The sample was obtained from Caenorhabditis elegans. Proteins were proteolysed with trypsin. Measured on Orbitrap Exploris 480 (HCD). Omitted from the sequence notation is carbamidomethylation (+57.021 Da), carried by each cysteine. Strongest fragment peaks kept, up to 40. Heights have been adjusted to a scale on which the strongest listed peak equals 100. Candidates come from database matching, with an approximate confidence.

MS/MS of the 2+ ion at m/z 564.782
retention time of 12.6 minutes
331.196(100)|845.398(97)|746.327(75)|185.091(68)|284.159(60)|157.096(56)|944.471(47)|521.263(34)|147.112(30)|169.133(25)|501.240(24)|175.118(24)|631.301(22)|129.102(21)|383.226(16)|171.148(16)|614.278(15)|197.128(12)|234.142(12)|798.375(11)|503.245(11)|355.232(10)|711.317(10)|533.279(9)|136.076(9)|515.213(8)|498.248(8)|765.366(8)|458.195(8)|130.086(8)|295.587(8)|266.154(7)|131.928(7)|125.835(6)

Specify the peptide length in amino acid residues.
Its length is 11 residues.

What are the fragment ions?
129.102: y(1)-H2O | 130.086: y(1)-NH3 | 147.112: y(1) | 157.096: a(2) | 169.133: internal PV-CO | 185.091: b(2) | 197.128: internal PV | 234.142: y(2) | 284.159: b(3) | 331.196: y(3) | 355.232: a(4) | 383.226: b(4) | 498.248: b(5) | 503.245: y(5) | 521.263: y(10) 2+ | 614.278: y(6)-NH3 | 631.301: y(6) | 746.327: y(7) | 845.398: y(8) | 944.471: y(9)

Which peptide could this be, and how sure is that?
1. SPVVDQGDPSK [0.99]